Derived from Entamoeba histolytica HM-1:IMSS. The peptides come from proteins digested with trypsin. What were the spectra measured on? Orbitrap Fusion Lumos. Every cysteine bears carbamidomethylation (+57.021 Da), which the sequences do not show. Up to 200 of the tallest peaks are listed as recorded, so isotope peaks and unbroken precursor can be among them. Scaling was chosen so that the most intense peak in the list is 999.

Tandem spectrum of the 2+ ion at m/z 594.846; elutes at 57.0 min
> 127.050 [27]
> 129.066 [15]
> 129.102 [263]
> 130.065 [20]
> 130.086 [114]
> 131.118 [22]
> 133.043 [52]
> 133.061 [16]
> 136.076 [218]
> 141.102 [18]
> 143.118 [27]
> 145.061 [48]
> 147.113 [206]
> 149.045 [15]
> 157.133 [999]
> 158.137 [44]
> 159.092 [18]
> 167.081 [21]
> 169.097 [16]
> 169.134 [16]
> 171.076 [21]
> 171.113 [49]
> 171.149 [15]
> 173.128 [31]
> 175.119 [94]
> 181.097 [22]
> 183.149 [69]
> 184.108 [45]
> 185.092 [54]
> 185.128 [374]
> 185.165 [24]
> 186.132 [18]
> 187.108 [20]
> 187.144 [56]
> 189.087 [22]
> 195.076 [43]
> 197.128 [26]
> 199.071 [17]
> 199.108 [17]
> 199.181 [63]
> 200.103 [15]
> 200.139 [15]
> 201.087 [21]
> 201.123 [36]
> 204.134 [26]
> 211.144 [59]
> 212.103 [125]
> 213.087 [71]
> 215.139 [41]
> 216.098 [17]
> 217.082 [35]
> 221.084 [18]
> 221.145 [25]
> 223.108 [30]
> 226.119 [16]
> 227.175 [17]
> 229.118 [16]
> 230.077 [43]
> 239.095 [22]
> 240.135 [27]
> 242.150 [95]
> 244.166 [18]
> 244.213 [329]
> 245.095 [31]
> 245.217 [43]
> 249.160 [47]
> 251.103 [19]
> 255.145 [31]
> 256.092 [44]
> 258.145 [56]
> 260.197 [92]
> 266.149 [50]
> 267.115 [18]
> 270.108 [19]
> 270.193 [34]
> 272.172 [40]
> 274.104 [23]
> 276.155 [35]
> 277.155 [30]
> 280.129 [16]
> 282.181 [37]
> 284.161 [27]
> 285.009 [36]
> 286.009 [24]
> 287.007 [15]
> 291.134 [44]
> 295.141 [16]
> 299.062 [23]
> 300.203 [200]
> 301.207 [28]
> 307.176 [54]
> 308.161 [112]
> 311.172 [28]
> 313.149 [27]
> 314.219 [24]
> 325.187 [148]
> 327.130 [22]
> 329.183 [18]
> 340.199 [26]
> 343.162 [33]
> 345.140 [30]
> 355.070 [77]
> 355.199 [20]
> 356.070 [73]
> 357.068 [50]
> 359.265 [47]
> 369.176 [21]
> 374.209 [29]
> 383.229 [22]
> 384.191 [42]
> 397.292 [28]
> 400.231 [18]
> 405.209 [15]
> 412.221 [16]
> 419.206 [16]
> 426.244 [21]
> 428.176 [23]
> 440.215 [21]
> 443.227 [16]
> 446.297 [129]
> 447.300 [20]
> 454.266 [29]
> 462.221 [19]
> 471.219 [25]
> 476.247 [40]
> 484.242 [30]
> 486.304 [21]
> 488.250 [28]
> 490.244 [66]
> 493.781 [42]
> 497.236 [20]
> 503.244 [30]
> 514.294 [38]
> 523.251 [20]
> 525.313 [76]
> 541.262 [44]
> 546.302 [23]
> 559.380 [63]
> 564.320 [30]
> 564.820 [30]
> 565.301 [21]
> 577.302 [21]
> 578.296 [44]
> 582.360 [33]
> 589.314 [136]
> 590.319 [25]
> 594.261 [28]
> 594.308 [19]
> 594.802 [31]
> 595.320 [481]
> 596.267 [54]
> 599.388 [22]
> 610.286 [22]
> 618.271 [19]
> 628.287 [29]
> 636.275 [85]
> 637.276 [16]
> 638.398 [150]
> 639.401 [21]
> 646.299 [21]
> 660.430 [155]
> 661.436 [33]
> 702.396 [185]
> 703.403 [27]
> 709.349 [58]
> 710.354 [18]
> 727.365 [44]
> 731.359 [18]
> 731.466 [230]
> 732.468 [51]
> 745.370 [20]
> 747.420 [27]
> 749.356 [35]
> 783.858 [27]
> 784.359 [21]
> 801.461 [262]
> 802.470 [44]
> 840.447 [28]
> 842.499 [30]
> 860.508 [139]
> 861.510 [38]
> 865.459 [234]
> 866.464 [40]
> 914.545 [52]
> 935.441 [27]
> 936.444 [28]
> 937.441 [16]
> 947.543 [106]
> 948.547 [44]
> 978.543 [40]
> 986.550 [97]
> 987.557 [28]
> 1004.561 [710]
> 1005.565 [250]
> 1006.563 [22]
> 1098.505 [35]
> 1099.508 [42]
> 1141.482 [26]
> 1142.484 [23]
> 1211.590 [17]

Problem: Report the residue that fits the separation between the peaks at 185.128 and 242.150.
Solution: Spacing 57.022 -> glycine (G), residue mass 57.021.

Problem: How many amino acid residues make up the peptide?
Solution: 12 residues.

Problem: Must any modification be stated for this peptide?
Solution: No, none to report.

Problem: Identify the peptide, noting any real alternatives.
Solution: {"ALGSEATLSVIK": "firm, 99%"}

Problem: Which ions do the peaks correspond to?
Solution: 127.050 [internal GS-H2O] | 129.102 [y(1)-H2O] | 130.086 [y(1)-NH3] | 143.118 [internal LG-CO] | 145.061 [internal GS] | 147.113 [y(1)] | 157.133 [a(2)] | 158.137 [a(2) M+1] | 169.097 [internal SV-H2O] | 171.113 [internal LG] | 173.128 [internal LS-CO] | 185.128 [b(2)] | 186.132 [b(2) M+1] | 187.108 [internal SV] | 187.144 [internal TL-CO] | 189.087 [internal SE-CO] | 197.128 [internal TL-H2O] | 199.071 [internal SE-H2O] | 201.087 [internal EA] | 201.123 [internal LS] | 215.139 [internal TL] | 217.082 [internal SE] | 240.135 [internal LGS-H2O] | 242.150 [b(3)] | 256.092 [internal GSE-H2O] | 258.145 [internal LGS] | 260.197 [y(2)] | 274.104 [internal GSE] | 311.172 [b(4)-H2O] | 329.183 [b(4)] | 345.140 [internal GSEA] | 359.265 [y(3)] | 440.215 [b(5)-H2O] | 446.297 [y(4)] | 447.300 [y(4) M+1] | 493.781 [y(10)-H2O^2] | 559.380 [y(5)] | 660.430 [y(6)] | 661.436 [y(6) M+1] | 731.466 [y(7)] | 732.468 [y(7) M+1] | 842.499 [y(8)-H2O] | 860.508 [y(8)] | 861.510 [y(8) M+1] | 947.543 [y(9)] | 948.547 [y(9) M+1] | 986.550 [y(10)-H2O] | 987.557 [y(10)-H2O M+1] | 1004.561 [y(10)] | 1005.565 [y(10) M+1] | 1006.563 [y(10) M+2]
Likely co-fragmented peptide: NPLYIVAM(ox)PR (2+), giving 175.119 [y(1)] | 212.103 [b(2)] | 272.172 [y(2)] | 325.187 [b(3)] | 419.206 [y(3)] | 488.250 [b(4)] | 490.244 [y(4)] | 589.314 [y(5)] | 702.396 [y(6)] | 865.459 [y(7)] | 978.543 [y(8)]